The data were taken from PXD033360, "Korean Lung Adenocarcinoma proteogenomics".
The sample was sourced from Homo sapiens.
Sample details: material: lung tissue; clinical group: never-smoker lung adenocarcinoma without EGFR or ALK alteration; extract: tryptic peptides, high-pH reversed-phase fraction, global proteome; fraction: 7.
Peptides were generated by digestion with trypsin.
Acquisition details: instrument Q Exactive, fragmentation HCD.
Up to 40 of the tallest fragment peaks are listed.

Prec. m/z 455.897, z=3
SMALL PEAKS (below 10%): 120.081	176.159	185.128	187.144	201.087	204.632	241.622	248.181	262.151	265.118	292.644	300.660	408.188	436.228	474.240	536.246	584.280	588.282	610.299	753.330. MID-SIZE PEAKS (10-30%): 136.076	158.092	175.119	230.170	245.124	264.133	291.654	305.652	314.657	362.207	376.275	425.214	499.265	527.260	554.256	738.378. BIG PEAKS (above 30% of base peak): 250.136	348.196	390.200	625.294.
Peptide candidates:
1. [TMT6plex]-C[Carbamidomethyl]HTLAEYSR, 0.99
PTMs: a TMT 6/10/11-plex tag on the N-terminus and carbamidomethylation on C1
Explained intensity: 59%
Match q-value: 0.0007
Source protein: Mucin-5AC (MUC5AC, P98088)
Taxon: Homo sapiens
Order taken from the database: none
Fragment assignments: y5 at 625.29, b1 at 390.20, intact tag at 230.17, b2(2+) at 264.13, b2 at 527.26, y1 at 175.12, b3-H2O(2+) at 305.65, y3 at 425.21, a1 at 362.21, b3(2+) at 314.66, imm(Y) at 136.08, a2 at 499.27, y4 at 554.26, y6 at 738.38, y2-NH3 at 245.12, y1-NH3 at 158.09, y3-NH3 at 408.19, int. AE at 201.09, y2 at 262.15, int. LA at 185.13, y4-H2O at 536.25, b3-H2O at 610.30